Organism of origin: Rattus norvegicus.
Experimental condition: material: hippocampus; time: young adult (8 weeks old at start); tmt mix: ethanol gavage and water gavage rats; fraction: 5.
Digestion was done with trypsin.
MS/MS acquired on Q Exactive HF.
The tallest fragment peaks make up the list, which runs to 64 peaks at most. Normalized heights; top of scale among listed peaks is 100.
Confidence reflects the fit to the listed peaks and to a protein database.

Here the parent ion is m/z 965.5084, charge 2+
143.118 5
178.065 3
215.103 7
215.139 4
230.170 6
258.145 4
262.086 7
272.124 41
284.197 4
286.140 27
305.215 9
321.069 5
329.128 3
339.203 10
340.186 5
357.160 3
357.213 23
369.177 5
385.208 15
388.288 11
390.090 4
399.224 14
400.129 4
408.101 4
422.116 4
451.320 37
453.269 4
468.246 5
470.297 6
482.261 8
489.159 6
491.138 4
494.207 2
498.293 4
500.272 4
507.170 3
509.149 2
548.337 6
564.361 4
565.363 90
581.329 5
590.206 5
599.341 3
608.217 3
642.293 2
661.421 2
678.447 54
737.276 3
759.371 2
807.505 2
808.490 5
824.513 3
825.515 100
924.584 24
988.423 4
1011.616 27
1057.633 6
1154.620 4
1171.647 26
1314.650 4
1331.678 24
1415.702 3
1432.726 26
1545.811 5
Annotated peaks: 215.10 b2, 215.14 int LT, 262.09 int TC[Carbamidomethyl], 272.12 b3, 284.20 int GLL, 286.14 int DGL, 305.22 intact tag, 321.07 int C[Carbamidomethyl]C[Carbamidomethyl], 357.21 a4, 385.21 b4, 390.09 int C[Carbamidomethyl]C[Carbamidomethyl]S-H2O, 399.22 int DGLL, 408.10 int C[Carbamidomethyl]C[Carbamidomethyl]S, 422.12 int TC[Carbamidomethyl]C[Carbamidomethyl], 451.32 y1, 470.30 a5, 494.21 int C[Carbamidomethyl]SVF, 498.29 b5, 507.17 int C[Carbamidomethyl]C[Carbamidomethyl]SV, 509.15 int TC[Carbamidomethyl]C[Carbamidomethyl]S, 548.34 y2-NH3, 565.36 y2, 581.33 b6-H2O, 599.34 b6, 661.42 y3-NH3, 678.45 y3, 759.37 b7, 807.51 y4-H2O, 808.49 y4-NH3, 825.52 y4, 924.58 y5, 988.42 b9-H2O, 1011.62 y6, 1154.62 y7-NH3, 1171.65 y7, 1314.65 y8-NH3, 1331.68 y8, 1415.70 y9-NH3, 1432.73 y9, 1545.81 y10
ID: VDGLLTC[Carbamidomethyl]C[Carbamidomethyl]SVFINK[TMTpro] 99%
Chemical formula: C78[13C]7H141N19[15N]2O25S2; Source protein: N(G),N(G)-dimethylarginine dimethylaminohydrolase 1 (Ddah1, O08557); Residues: 268-281; Order taken from the database: V1-D2